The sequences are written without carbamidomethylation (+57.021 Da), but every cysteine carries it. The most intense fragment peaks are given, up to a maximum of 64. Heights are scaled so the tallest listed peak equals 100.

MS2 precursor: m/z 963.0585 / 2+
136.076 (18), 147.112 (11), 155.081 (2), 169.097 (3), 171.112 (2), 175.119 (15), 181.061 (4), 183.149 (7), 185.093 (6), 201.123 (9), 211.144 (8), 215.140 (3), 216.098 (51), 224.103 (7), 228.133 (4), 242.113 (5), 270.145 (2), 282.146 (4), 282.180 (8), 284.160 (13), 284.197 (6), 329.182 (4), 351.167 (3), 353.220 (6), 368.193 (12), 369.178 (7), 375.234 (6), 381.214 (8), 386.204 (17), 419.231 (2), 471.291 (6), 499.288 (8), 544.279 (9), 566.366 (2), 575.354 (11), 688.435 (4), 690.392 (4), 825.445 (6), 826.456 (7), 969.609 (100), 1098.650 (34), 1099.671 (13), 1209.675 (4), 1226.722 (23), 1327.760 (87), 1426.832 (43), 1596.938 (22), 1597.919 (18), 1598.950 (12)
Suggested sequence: SQIGLVTQEPALLSLSIR
Match confidence: almost certain
Modified residues: none
Theoretical neutral mass: 1924.0993 Da
Mass error: +1.6 ppm
Share of listed intensity explained: 72%
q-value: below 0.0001
Neutral mass: 1924.102 Da
Assignments:
mz,ion
169.097,internal PA
171.112,internal IG
175.119,y1
201.123,internal VT
216.098,b2
282.180,internal PAL
284.197,internal IGL
329.182,b3
368.193,b4-H2O
369.178,b4-NH3
375.234,y3
386.204,b4
471.291,y4-NH3
499.288,b5
575.354,y5
688.435,y6
969.609,y9
1098.650,y10
1209.675,y11-NH3
1226.722,y11
1327.760,y12
1426.832,y13
1596.938,y15

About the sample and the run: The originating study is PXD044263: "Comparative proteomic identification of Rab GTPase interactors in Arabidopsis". In terms of species, the sample is from Arabidopsis thaliana. The study sought candidate interactors of post-Golgi Rab GTPases in Arabidopsis roots. GFP-tagged RAB-A5c, RAB-A2a and RAB-G3f were pulled down with anti-GFP beads from crosslinked microsomes, with untagged wild-type Col-0 plants as control, about three replicates per line. Interactor lists were ranked by comparing the proteomes. The sample: strain: Col-0; material: roots; treatment: naphthyl acetic acid; dose: 5 µM; time: 3 days after treatment (17 days growth); medium: 0.3x Murashige and Skoog, 1% sucrose, liquid; extract: anti-GFP co-immunoprecipitation of crosslinked microsomes. Digest: trypsin. The peptides were measured on Q Exactive.